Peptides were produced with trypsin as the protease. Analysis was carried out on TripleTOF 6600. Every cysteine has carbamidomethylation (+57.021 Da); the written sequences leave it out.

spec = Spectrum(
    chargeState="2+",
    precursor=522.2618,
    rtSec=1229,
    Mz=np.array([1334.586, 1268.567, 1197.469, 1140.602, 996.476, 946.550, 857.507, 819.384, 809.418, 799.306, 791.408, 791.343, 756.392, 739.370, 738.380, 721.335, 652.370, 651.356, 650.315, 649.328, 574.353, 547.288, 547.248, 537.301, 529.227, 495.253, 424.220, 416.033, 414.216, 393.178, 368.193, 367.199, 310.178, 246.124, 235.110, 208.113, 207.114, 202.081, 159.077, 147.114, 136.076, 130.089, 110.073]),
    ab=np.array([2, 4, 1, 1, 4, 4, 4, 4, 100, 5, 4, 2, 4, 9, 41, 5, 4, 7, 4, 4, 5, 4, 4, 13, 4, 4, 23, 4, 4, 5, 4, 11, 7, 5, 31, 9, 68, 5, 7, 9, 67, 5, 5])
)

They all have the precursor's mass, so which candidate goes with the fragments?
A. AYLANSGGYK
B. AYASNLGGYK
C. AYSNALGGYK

Which one? B, AYASNLGGYK.

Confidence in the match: 99%
Peak labels:
y1-NH3 130.09
immonium Y 136.08
y1 147.11
internal AS 159.08
internal SN 202.08
a2 207.11
b2 235.11
y2 310.18
y3 367.20
b4 393.18
y4 424.22
y5 537.30
y6 651.36
y7 738.38
y8-H2O 791.41
y8 809.42